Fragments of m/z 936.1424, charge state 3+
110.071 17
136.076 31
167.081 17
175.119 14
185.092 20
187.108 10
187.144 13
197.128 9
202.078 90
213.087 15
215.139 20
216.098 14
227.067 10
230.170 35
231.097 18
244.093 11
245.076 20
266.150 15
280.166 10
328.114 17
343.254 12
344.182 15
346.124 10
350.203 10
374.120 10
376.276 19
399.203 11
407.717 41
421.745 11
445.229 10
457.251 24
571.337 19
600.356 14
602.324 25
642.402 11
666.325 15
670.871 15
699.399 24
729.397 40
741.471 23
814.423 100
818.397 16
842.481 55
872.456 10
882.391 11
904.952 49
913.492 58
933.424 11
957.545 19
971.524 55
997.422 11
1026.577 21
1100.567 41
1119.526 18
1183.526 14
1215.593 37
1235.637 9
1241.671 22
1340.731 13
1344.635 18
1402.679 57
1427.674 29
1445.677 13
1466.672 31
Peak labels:
ion	m/z
y1	175.119
whole tag	230.170
b4	571.337
y6-CH4SO	602.324
y6	666.325
b5	699.399
b6	814.423
y8-CH4SO	818.397
y8	882.391
b7	913.492
y9-CH4SO	933.424
y9	997.422
b8	1026.577
y11-CH4SO	1119.526
y11	1183.526
b10	1241.671
b11	1340.731
y14-CH4SO	1402.679
y14	1466.672
Rank 1: [TMT6plex]-GGNLQDVLTNVPSVSVDTDGTVSM[Oxidation]R
Match confidence: 0.99
Precursor mass error: +1.3 ppm
Bonds covered: 12 of 24
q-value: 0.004
Measured neutral mass: 2805.405 Da

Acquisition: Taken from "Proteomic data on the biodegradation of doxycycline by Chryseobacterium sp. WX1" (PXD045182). Species: Chryseobacterium sp. P567. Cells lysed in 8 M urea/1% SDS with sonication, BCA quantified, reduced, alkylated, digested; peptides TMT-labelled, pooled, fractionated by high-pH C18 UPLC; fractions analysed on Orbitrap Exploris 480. Sample conditions: strain: WX1; material: cells; time: 24 h; medium: doxycycline degradation medium. Peptides were generated by digestion with trypsin. Peptides were fragmented with HCD and the spectra were recorded on Orbitrap Exploris 480.